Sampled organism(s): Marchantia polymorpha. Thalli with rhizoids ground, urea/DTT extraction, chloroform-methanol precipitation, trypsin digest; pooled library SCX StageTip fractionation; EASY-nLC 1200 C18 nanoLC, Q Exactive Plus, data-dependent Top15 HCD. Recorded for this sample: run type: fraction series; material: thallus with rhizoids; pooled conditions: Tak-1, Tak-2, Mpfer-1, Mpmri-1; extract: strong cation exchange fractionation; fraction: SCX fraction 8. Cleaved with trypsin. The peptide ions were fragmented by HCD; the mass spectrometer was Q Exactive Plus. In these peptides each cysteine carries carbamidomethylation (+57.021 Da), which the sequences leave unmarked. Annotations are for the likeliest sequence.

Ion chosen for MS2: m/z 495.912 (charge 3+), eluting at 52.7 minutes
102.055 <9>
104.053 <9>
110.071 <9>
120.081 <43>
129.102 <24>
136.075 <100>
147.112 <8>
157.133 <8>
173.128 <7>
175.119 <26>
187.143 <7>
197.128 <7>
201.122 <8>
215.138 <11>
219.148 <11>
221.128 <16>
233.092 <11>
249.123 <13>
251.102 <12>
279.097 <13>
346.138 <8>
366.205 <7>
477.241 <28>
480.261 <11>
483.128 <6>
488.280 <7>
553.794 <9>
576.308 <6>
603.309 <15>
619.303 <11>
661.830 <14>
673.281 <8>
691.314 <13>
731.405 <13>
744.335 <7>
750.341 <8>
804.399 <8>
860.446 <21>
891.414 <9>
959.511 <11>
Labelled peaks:
y1+ +R	175.119
y4+ +EIA	488.280
y5+ +D	603.309
y6+ +K	731.405
y6++	366.205
y7+ +E	860.446
y8+ +V	959.511
y8++	480.261
y9++ +F	553.794
y11++ +DT	661.830
b2+ +YD	279.097
a2+	251.102
int(TF-CO)	221.128
int(TF)	249.123
E immonium	102.055
F immonium	120.081
Y immonium	136.075
Hits:
1. YDTFVEKDEIAR, 0.99
Mods: none; Chemical formula: C66H100N16O23; Calculated mass: 1484.7147 Da; Matched intensity: 60%; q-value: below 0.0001; Protein: Glycosyltransferase (AXG93_673s1340, A0A176WIL1); Residues whose order the peaks leave open: E9-A11